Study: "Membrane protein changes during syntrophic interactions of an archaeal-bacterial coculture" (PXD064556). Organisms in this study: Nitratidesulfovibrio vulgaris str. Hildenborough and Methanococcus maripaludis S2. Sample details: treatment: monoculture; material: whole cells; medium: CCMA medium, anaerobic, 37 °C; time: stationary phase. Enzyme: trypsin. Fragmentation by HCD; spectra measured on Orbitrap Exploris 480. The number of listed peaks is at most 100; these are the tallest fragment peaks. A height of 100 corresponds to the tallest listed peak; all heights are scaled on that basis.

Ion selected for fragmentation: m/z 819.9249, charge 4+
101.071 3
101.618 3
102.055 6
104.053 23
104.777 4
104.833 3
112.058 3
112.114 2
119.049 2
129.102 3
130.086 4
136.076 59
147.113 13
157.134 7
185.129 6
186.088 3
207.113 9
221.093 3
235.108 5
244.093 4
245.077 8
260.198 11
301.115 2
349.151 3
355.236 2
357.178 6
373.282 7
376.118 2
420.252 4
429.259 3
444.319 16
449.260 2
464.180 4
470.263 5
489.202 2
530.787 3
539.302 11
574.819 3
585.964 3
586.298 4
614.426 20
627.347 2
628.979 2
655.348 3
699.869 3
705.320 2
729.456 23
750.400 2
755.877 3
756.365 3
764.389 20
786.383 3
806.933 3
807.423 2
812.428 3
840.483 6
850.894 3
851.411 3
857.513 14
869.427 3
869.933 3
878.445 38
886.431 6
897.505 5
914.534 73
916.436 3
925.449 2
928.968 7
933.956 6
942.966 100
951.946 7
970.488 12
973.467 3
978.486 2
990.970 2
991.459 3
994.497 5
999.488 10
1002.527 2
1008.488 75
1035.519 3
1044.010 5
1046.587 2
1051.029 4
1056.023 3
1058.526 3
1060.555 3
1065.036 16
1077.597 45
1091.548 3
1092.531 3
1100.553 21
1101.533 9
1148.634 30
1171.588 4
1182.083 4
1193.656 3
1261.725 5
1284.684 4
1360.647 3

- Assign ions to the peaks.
  y1+ 147.113, y2+ 260.198, y3+ 373.282, y4+ 444.319, y6+ 614.426, y7+ 729.456, y8+ 857.513, y8++ 429.259, y9+ 914.534, y10+ 1077.597, y10++ 539.302, y11+ 1148.634, y11++ 574.819, y12+ 1261.725, b2+ 185.129, b9+ 1058.526, b10+ 1171.588, b10++ 586.298, b11+ 1284.684, b12++ 699.869, b13++ 764.389, b15++ 878.445, b15+++ 585.964, b16++ 942.966, b16+++ 628.979, b17++ 1008.488, b18++ 1065.036, b19++ 1100.553, b20++ 1182.083, b24++ 1360.647, y1-H2O+ 129.102, y1-NH3+ 130.086, y8-NH3+ 840.483, y8-H2O++ 420.252, y9-NH3+ 897.505, y9-NH3++ 449.260, y10-NH3++ 530.787, b13-NH3++ 755.877, b15-NH3++ 869.933, b16-H2O++ 933.956, b17-H2O++ 999.488, b18-H2O++ 1056.023, b19-H2O++ 1091.548, a2+ 157.134, internal-GQ 186.088, internal-AY-CO 207.113, internal-YG 221.093, internal-AY 235.108, internal-NE 244.093, internal-DE 245.077, internal-GQD 301.115, internal-YGQ 349.151, internal-GIAL 355.236, internal-LNE 357.178, internal-DEM 376.118, internal-YGQD 464.180, internal-ELLN 470.263, internal-IDEM 489.202, Imm-Q 101.071, Imm-E 102.055, Imm-M 104.053, Imm-Y 136.076

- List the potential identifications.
    ALSEEKRDELLNEIDEMIAYGQDGIALIK - 0.99

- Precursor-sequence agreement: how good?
  The computed m/z is 819.9222; the error is therefore +3.3 ppm.

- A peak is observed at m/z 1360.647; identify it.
  It is b24++ at m/z 1360.647: the first 24 residues (ALSEEKRDELLNEIDEMIAYGQDG), charge 2+.

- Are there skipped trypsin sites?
  2 in total, after K6 and R7.

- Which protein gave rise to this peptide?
  F420-non-reducing hydrogenase subunit alpha (vhuA, Q6LWL5, Methanococcus maripaludis), residues 175 to 203.